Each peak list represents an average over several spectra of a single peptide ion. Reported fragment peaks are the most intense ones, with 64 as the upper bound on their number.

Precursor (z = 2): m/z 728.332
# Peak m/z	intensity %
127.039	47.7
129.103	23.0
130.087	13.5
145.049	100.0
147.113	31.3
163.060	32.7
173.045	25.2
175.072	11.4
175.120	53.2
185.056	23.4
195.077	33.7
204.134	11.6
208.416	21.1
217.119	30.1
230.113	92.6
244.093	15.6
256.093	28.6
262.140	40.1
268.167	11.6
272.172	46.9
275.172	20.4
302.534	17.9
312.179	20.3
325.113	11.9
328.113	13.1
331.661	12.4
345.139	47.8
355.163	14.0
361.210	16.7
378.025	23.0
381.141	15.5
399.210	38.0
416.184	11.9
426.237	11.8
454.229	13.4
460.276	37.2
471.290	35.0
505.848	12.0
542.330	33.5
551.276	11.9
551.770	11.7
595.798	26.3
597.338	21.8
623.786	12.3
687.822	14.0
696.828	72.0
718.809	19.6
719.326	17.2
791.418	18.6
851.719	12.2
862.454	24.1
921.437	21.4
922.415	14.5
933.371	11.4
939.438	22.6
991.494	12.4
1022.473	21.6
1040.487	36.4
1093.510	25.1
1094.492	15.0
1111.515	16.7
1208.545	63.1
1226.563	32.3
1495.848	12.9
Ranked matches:
1. TQDATHGNSL[+31.9898]SHR - 99%
Mods: dioxidation on L10
Molecular formula: C56H90N22O24
Monoisotopic mass: 1454.6498 Da
Matched intensity: 34%
Backbone bonds with an ion: 7 of 12
Protein's organism: Escherichia coli
Fragment assignments:
y1	175.120
y2	312.179
y3	399.210
y8	939.438
y9	1040.487
y10	1111.515
y11	1226.563
b2	230.113
b3	345.139
b4	416.184
y8-H2O	921.437
y8-NH3	922.415
y9-H2O	1022.473
y10-H2O	1093.510
y10-NH3	1094.492
y11-H2O	1208.545
b3-NH3	328.113
prec-H2O^2	719.326

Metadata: Biological source: Escherichia coli. Fragmentation method: HCD.